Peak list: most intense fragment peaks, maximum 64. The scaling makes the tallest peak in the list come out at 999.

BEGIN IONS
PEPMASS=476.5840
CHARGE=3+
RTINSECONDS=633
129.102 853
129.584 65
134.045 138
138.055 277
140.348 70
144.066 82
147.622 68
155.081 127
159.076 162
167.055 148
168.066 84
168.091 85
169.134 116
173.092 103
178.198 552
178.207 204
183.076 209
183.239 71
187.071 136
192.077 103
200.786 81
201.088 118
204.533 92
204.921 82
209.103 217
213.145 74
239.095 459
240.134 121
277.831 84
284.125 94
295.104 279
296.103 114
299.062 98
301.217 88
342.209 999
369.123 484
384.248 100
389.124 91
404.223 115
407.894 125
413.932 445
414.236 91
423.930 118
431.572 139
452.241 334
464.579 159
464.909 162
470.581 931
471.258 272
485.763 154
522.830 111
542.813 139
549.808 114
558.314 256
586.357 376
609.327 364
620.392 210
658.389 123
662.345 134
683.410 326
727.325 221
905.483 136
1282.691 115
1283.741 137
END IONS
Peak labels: 134.045 (y1 +D); 586.357 (y5); 683.410 (y6 +P); 342.209 (y6^2); 485.763 (y9^2 +TGE); 549.808 (y10^2 +K); 201.088 (b2 +EA); 183.076 (b2-18); 727.325 (b7-18); 173.092 (a2); 470.581 (p-18^3); 284.125 (int GEP)
Plausible peptides:
- EAEKTGEPPKKVD [99%]
Molecular formula: C61H102N16O23
Calculated mass: 1426.7304 Da
Taxon: Physcomitrium patens
Precursor neutral mass: 1426.730 Da
Order taken from the database: E1-A2, T5-E7, P9-V12

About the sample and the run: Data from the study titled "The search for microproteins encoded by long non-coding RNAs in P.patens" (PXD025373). The sample was prepared from Physcomitrium patens. Enzyme: none (no digestion step). The fragmentation method was HCD, and the measurements were made on Q Exactive HF.